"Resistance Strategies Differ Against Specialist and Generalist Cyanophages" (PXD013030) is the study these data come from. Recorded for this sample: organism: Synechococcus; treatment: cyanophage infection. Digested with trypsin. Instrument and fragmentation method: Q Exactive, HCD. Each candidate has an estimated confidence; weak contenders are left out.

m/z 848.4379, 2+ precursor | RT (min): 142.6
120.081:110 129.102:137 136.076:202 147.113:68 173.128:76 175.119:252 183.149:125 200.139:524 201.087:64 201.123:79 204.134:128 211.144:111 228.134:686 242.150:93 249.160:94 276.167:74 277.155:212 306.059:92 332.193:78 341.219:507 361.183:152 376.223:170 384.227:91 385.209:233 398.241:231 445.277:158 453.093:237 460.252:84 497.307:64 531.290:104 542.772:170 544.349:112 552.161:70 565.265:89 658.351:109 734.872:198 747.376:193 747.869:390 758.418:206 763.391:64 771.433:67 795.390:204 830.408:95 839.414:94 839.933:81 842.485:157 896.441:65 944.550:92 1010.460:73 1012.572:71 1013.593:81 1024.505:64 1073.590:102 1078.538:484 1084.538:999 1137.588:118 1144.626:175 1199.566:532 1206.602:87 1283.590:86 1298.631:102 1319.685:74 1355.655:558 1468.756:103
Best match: NLIGVDPNN[Deamidated]GAVAVADR
Confidence in the match: 85%
Competing matches: NLIGVDPN[Deamidated]NGAVAVADR [10%]
Localization is not certain.
Mods: deamidation on N9 | Formula: C71H118N22O26 | Theoretical neutral mass: 1694.8588 Da | Precursor error: +1.5 ppm | Matched intensity: 50% | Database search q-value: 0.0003 | Observed mass: 1694.861 Da | Order taken from the database: N1-L2, P7-N9, G10-V12, A15-D16
Assigned peaks for the first candidate:
y1 175.119
a2 200.139
b2 228.134
AVA internal 242.150
b3 341.219
y3 361.183
IGVD internal 385.209
b4 398.241
y4 460.252
b5 497.307
y5 531.290
y11++ 542.772
y15++ 734.872
y8 758.418
y11 1084.538
y12 1199.566
y13 1298.631
y14 1355.655